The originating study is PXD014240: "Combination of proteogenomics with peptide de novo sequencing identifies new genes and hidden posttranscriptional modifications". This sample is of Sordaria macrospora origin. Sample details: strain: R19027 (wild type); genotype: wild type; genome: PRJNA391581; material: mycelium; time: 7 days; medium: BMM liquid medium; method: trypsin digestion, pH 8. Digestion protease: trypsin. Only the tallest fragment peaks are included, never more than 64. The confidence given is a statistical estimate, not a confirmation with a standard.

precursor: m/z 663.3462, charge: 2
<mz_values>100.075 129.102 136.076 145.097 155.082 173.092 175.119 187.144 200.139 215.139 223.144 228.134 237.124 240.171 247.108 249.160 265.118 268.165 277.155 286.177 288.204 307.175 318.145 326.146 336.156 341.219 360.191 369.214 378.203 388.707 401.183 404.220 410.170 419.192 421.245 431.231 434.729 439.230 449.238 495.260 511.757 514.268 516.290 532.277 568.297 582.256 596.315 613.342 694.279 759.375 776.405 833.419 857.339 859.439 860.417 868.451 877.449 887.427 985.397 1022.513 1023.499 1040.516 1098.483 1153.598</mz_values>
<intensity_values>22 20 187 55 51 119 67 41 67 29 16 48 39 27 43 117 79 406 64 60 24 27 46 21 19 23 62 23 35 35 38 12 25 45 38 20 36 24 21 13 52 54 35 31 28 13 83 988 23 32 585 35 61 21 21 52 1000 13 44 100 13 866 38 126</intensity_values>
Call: ATIYTYPNNIR (0.99)
Mods: none
Formula: C60H92N16O18
Theoretical neutral mass: 1324.6776 Da
Cleavages seen: 8 of 10
Precursor neutral mass: 1324.678 Da
Order not fixed by the main ion series: A1-T2
Peak assignments: 136.076 is Imm-Y | 145.097 is a2 | 155.082 is b2-H2O | 173.092 is b2 | 175.119 is y1 | 187.144 is internal TI-CO | 200.139 is internal NI-CO | 215.139 is internal TI | 228.134 is internal NI | 237.124 is internal YT-CO | 247.108 is internal YT-H2O | 249.160 is internal IY-CO | 265.118 is internal YT | 268.165 is b3-H2O | 277.155 is internal IY | 286.177 is b3 | 288.204 is y2 | 307.175 is y5++ | 326.146 is internal PNN | 360.191 is internal TIY-H2O | 378.203 is internal TIY | 388.707 is y6++ | 421.245 is a4 | 431.231 is b4-H2O | 439.230 is y7++ | 449.238 is b4 | 511.757 is y8-H2O++ | 516.290 is y4 | 532.277 is b5-H2O | 568.297 is y9-H2O++ | 596.315 is y5-NH3 | 613.342 is y5 | 759.375 is y6-NH3 | 776.405 is y6 | 859.439 is y7-H2O | 860.417 is y7-NH3 | 877.449 is y7 | 1022.513 is y8-H2O | 1023.499 is y8-NH3 | 1040.516 is y8 | 1153.598 is y9